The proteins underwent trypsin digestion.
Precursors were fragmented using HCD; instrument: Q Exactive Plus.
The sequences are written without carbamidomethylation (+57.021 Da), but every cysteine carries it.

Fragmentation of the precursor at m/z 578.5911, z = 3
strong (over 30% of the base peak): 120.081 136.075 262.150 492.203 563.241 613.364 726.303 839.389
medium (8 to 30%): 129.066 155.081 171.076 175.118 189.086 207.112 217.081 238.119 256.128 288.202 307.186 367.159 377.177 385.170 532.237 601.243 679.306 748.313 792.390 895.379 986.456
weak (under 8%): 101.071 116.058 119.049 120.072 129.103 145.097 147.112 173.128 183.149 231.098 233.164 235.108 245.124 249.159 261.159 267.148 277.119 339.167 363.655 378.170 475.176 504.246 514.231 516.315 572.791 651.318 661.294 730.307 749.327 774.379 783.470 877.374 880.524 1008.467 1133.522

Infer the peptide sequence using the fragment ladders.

Precursor m/z 578.5911, charge 3+, neutral mass 1732.751 Da.

Series: y; read from: C-terminus; start: water plus a proton (19.018):
y1 175.118: +156.100 = R
y2 262.150: +87.032 = S
y3 377.177: +115.027 = D
y4 492.203: +115.026 = D
y5 563.241: +71.038 = A
y6 726.303: +163.062 = Y
y7 839.389: +113.086 = L/I
y8 986.456: +147.067 = F
y9 1133.522: +147.066 = F
Interval from the last y ion to the full peptide (MH+): 600.24 = a gap that this step does not resolve

In the b series, reading runs from the N-terminus and begins at a proton (1.007):
b2 217.081: +216.074 = perhaps D + T, or E + S (order unknown)
b ion 601.243: +384.162 = a gap that this step does not resolve
b ion 748.313: +147.070 = F
b ion 895.379: +147.066 = F
b ion 1008.467: +113.088 = L/I

Combined: (216.074 Da)(384.162 Da)FFLYADDSR. These steps give only the mass of each gap. Any L could be I.

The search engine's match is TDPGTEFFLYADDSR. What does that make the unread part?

216.074 = TD (calculated 216.075)
384.162 = PGTE (calculated 384.164)
The whole peptide comes to 1732.758 Da, against 1732.751 measured.

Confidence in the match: high, 99%
Annotation:
- 175.118: y1
- 262.150: y2
- 377.177: y3
- 492.203: y4
- 563.241: y5
- 726.303: y6
- 363.655: y6++
- 839.389: y7
- 986.456: y8
- 1133.522: y9
- 217.081: b2
- 601.243: b6
- 748.313: b7
- 895.379: b8
- 1008.467: b9
- 245.124: y2-NH3
- 475.176: y4-NH3
- 730.307: b7-H2O
- 877.374: b8-H2O
- 189.086: a2
- 155.081: internal PG
- 207.112: internal YA-CO
- 231.098: internal TE
- 233.164: internal FL-CO
- 235.108: internal YA
- 238.119: internal PGT-H2O
- 256.128: internal PGT
- 261.159: internal FL
- 277.119: internal EF
- 385.170: internal PGTE
- 532.237: internal PGTEF
- 679.306: internal PGTEFF
- 120.081: imm(F)
- 136.075: imm(Y)